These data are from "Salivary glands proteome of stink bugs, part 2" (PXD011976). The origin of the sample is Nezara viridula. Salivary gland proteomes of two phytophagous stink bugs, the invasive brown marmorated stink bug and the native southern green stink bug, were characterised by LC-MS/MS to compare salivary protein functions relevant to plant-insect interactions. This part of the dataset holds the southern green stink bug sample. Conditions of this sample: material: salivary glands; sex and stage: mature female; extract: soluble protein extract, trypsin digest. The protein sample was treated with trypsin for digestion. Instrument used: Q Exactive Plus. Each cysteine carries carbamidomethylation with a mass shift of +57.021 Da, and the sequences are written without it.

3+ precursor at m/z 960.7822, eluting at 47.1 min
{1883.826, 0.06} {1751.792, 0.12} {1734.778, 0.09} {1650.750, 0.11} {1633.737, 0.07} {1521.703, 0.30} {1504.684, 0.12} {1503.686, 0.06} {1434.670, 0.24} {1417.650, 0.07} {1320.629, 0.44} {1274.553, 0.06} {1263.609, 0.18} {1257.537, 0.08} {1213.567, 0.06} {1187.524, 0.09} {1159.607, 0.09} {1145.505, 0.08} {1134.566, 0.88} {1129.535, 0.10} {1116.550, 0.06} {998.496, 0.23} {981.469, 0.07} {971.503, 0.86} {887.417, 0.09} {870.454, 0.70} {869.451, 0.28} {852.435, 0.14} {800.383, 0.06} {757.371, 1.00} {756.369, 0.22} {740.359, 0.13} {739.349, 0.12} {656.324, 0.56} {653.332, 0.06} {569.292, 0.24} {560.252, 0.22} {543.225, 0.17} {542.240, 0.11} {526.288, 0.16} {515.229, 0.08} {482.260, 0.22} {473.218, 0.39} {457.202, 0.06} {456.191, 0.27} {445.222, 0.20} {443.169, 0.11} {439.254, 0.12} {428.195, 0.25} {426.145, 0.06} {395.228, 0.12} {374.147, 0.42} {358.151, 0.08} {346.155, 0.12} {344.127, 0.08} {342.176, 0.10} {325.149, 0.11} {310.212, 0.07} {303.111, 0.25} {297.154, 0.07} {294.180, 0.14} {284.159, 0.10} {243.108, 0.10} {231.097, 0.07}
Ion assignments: 294.180: y2 +FK, 395.228: y3 +T, 482.260: y4 +S, 569.292: y5 +S, 656.324: y6 +S, 757.371: y7 +T, 870.454: y8 +L, 971.503: y9 +T, 1134.566: y10 +Y, 1263.609: y11 +E, 1320.629: y12 +G, 1434.670: y13 +N, 1521.703: y14 +S, 1650.750: y15 +E, 1751.792: y16 +T, 303.111: b3 +MGN, 374.147: b4 +A, 473.218: b5 +V, 560.252: b6 +S, 756.369: b8 +PV, 869.451: b9 +I, 998.496: b10 +E, 1129.535: b11 +M, 1116.550: y10-H2O, 1417.650: y13-NH3, 1503.686: y14-H2O, 1504.684: y14-NH3, 1734.778: y16-NH3, 456.191: b5-NH3, 542.240: b6-H2O, 543.225: b6-NH3, 739.349: b8-NH3, 852.435: b9-NH3, 981.469: b10-NH3, 1213.567: b12-NH3, 346.155: a4, 445.222: a5, 231.097: internal TE, 243.108: internal GNA, 284.159: internal VSP, 310.212: internal PVI, 342.176: internal GNAV, 439.254: internal PVIE
Putative peptide: MGNAVSPVIEMTESNGEYTLTSSSTFK 99%
Modifications: none | Chemical formula: C122H194N30O46S2 | Bond coverage: 22 of 26 | Taxon: Nezara viridula | Neutral mass: 2879.325 Da